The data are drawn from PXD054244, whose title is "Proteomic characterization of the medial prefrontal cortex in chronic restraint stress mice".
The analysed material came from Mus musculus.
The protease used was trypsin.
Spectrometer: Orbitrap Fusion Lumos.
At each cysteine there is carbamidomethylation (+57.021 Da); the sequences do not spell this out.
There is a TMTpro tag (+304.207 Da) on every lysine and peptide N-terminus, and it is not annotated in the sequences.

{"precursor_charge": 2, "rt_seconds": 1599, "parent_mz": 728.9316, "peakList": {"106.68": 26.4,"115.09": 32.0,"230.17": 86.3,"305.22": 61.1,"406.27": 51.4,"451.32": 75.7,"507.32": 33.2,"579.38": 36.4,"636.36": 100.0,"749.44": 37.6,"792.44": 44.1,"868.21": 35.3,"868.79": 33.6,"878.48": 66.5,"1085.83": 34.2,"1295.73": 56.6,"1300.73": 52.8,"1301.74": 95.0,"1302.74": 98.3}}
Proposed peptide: TTELEQK, confident, 99%
PTMs: only the fixed ones; Formula: C51[13C]14H111N11[15N]4O21; Monoisotopic mass: 1455.8430 Da; Error: +3.9 ppm; Intensity explained: 44%; Bond coverage: 6 of 6; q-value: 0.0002; Taxon: Mus musculus; Order not fixed by the main ion series: none
Labelled peaks: 451.32 y(1) +K | 579.38 y(2) +Q | 406.27 b(1) +T | 507.32 b(2) +T | 636.36 b(3) +E | 749.44 b(4) +L | 878.48 b(5) +E | 305.22 tag ion